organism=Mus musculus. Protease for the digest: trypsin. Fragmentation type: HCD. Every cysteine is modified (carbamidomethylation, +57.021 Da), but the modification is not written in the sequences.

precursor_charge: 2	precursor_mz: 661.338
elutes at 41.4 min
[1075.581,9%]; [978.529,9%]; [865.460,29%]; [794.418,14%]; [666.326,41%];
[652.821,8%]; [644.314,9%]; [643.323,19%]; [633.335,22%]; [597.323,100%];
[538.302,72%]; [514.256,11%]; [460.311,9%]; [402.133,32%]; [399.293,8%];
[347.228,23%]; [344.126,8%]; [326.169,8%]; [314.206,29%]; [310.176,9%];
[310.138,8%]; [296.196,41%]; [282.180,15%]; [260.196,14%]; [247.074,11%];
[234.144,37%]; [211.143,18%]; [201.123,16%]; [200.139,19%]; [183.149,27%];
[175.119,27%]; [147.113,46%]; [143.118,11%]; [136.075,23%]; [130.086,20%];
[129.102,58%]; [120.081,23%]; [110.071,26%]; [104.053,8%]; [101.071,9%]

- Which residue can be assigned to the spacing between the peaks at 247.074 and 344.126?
  The spacing of 97.052 matches proline (P), whose residue mass is 97.053.

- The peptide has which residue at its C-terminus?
  K = lysine.

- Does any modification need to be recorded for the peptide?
  None.

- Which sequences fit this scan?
  MDPLAKPMQYK (0.99)

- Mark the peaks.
  147.113 y(1) +K | 310.176 y(2) +Y | 666.326 y(5) +PMQ | 794.418 y(6) +K | 865.460 y(7) +A | 978.529 y(8) +L | 1075.581 y(9) +P | 538.302 y(9)++ | 247.074 b(2) +MD | 344.126 b(3) +P | 129.102 y(1)-H2O | 130.086 y(1)-NH3 | 652.821 prec-NH3++ | 282.180 int(PLA) | 326.169 int(DPL) | 101.071 imm Q | 104.053 imm M | 136.075 imm Y